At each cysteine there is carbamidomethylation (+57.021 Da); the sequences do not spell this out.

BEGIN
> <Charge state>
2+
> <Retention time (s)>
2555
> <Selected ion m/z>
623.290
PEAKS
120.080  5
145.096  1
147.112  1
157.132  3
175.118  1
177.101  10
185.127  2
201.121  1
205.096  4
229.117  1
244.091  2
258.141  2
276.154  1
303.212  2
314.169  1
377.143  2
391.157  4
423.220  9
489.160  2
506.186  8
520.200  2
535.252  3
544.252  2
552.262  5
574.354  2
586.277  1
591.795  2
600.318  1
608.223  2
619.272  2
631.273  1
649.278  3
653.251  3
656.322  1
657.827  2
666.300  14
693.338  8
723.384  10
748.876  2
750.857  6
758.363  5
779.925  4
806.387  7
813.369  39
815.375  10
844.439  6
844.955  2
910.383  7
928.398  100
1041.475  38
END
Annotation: 147.11 y1+ +K, 276.15 y2+ +E, 423.22 y3+ +F, 552.26 y4+ +E, 666.30 y5+ +N, 813.37 y6+ +F, 928.40 y7+ +D, 1041.48 y8+ +I, 205.10 b2+ +GF, 258.14 y2-H2O+, 649.28 y5-NH3+, 910.38 y7-H2O+, 177.10 a2+, 201.12 internal ID-CO, 229.12 internal ID, 244.09 internal NE, 377.14 internal DFN, 391.16 internal FNE, 506.19 internal DFNE, 520.20 internal NEFE, 120.08 F immonium
Likeliest peptide: GFIDFNEFEK - very strong
Molecular formula: C59H80N12O18; Monoisotopic mass: 1244.5714 Da; Share of listed intensity explained: 73%; Cleavages seen: 8 of 9; Protein: EF-hand domain-containing protein (PPAR00522_LOCUS8307, A0A7S0YEH7); Measured neutral mass: 1244.565 Da

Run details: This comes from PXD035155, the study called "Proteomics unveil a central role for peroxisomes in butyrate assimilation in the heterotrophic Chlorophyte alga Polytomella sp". The sample is from Polytomella sp. SAG 198.80. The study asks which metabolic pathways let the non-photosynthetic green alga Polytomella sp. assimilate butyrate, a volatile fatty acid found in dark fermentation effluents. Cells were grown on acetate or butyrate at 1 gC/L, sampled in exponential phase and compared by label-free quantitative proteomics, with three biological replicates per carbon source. The sample: strain: SAG 198.80; material: cells; medium: HAP medium with acetate (1 gC/L); time: exponential growth phase. Enzyme used for proteolysis: trypsin. Spectra were acquired on Q Exactive HF.